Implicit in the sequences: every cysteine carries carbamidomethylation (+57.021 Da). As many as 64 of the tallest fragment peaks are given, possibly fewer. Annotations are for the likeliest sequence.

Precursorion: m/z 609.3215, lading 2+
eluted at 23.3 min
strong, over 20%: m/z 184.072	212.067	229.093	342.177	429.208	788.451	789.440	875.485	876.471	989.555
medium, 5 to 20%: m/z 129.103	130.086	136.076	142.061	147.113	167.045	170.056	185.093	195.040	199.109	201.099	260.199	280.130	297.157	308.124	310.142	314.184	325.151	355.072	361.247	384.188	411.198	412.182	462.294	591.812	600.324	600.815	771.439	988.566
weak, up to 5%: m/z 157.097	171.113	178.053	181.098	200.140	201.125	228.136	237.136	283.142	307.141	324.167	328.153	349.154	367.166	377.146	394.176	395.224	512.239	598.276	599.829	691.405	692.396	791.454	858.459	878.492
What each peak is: y1+ +K = 147.11; y2+ +L = 260.20; y3+ +T = 361.25; y4+ +T = 462.29; y6+ +TQ[+0.9840] = 692.40; y7+ +P = 789.44; y7++ = 395.22; y8+ +S = 876.47; y9+ +L = 989.56; b2+ +NN = 229.09; b3+ +L = 342.18; b4+ +S = 429.21; y1-H2O+ = 129.10; y1-NH3+ = 130.09; y7-H2O+ = 771.44; y8-H2O+ = 858.46; b2-NH3+ = 212.07; b3-H2O+ = 324.17; b3-NH3+ = 325.15; b4-H2O+ = 411.20; b4-NH3+ = 412.18; a2+ = 201.10; a3+ = 314.18; parent-H2O++ = 600.32; parent-NH3++ = 600.82; internal-SP-CO = 157.10; internal-PT-CO = 171.11; internal-PT-H2O = 181.10; internal-SP = 185.09; internal-PT = 199.11; internal-NL-CO = 200.14; internal-LS = 201.13; internal-NL = 228.14; internal-PTQ[+0.9840]-H2O = 310.14; internal-PTQ[+0.9840] = 328.15
Best match: NNLSPTQ[+0.9840]TTLK, 95%
Monoisotopic mass: 1216.6299 Da | Mass error: -1.2 ppm | Explained intensity: 72% | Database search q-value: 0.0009 | Protein: Nuclear pore complex protein DDB_G0274915 (DDB_G0274915, Q555D2) | Residues: 273-283 | Taxon: Dictyostelium discoideum | Precursor neutral mass: 1216.628 Da

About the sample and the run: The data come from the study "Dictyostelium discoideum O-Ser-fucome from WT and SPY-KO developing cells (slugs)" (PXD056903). Sample origin: Dictyostelium discoideum. Sample conditions: strain: AX3; genotype: wild type; treatment: immunoprecipitation with anti-O-Ser-fucose antibody; extract: anti-FOS immunoprecipitate. For digestion, trypsin was used. The instrument in this experiment was Q Exactive Plus; ions were fragmented by HCD.